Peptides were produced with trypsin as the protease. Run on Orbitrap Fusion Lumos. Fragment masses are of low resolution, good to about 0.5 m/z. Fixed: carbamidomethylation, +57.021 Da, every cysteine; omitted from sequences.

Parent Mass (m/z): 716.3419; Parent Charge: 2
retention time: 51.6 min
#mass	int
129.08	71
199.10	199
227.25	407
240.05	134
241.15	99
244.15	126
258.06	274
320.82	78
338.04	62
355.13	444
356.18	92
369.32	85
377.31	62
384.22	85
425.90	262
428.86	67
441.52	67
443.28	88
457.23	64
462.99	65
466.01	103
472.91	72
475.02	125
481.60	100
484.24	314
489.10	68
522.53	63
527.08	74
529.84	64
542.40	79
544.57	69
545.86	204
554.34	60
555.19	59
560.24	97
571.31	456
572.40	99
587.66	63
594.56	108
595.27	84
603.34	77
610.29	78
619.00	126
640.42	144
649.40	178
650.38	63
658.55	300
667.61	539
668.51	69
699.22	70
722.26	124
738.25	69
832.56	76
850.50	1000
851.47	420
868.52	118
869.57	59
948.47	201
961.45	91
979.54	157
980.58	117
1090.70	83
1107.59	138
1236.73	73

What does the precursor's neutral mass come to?
By the relation M = (m/z − 1.00728) × 2, M is 1430.669 Da.

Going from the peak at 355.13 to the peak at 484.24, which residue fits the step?
The gap equals 129.11 and corresponds to glutamate (E), which has a residue mass of 129.04.

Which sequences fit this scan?
PEQEPLS[Phospho]PNGRK [99%]

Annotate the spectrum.
850.50 y8-H3PO4
667.61 precursor-H3PO4++
571.31 y5
355.13 b3
851.47 y7
227.25 b2
484.24 b4
425.90 y8-H3PO4++
948.47 y8
199.10 a2
979.54 y9-H3PO4
640.42 y6-H3PO4
1107.59 y10-H3PO4
619.00 y11-H3PO4++
475.02 y8++
980.58 y9-H3PO4 M+1
594.56 b11-H3PO4++ or y10-H2O++
572.40 y5 M+1
356.18 b3 M+1
320.82 y6-H3PO4++
603.34 y10++
1236.73 y11-H3PO4
129.08 y1-H2O
738.25 y6
457.23 y4-NH3
338.04 b3-NH3
377.31 y7-H3PO4++

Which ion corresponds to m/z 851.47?
Ion y7 is the peak at m/z 851.47: the last 7 residues (LSPNGRK), charge 1+.

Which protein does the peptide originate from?
Vacuolar amino acid transporter 1 (AVT1, P47082), residues 2 to 13.

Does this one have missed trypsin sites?
1: after R11.

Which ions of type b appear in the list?
b2, b3 and b4.